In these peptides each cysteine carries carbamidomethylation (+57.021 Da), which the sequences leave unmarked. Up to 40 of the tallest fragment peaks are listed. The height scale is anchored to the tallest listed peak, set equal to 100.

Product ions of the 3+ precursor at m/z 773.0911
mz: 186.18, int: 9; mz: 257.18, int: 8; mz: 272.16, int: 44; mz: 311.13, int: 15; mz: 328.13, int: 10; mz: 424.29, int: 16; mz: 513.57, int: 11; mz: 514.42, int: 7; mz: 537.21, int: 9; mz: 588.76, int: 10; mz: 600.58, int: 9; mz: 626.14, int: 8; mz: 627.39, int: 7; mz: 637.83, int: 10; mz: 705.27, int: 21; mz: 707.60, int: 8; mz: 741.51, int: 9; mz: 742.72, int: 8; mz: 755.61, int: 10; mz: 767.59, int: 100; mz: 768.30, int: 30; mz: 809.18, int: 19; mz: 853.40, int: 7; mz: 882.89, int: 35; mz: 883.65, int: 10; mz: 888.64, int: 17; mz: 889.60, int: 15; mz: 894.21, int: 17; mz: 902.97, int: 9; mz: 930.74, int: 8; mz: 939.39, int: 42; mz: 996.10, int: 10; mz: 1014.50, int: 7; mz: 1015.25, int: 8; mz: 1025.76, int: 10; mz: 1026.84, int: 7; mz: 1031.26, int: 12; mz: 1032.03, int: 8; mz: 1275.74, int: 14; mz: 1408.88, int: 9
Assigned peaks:
ion	m/z
b2	186.18
b3	257.18
y2	272.16
b4-NH3	311.13
b4	328.13
b5-NH3	424.29
y8++	513.57
b6-NH3	537.21
y5	627.39
b13-H2O++	637.83
y12++	705.27
y6	741.51
b8-NH3	755.61
precursor-H2O+++	767.59
y14++	809.18
y15++	882.89
y7	888.64
b17++	902.97
y16++	939.39
b19-H2O++	1014.50
y8	1025.76
y8 isotope	1026.84
y18++	1031.26
b13-NH3	1275.74
y12	1408.88
Suggested sequence: QGAALLFAHGLNVHFNLIEPR
Confidence in the match: firm
PTMs: none; Theoretical neutral mass: 2316.2491 Da; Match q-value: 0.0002; Source protein: Ketol-acid reductoisomerase (NADP(+)) (ilvC, A9VZF3); Location: 100-120

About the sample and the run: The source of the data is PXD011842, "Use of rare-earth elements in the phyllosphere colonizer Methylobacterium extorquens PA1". The sample was obtained from Methylorubrum extorquens PA1. Proteins were digested with trypsin. The instrument in this experiment was Orbitrap Fusion; ions were fragmented by HCD. Fragment m/z values are accurate only to about 0.5.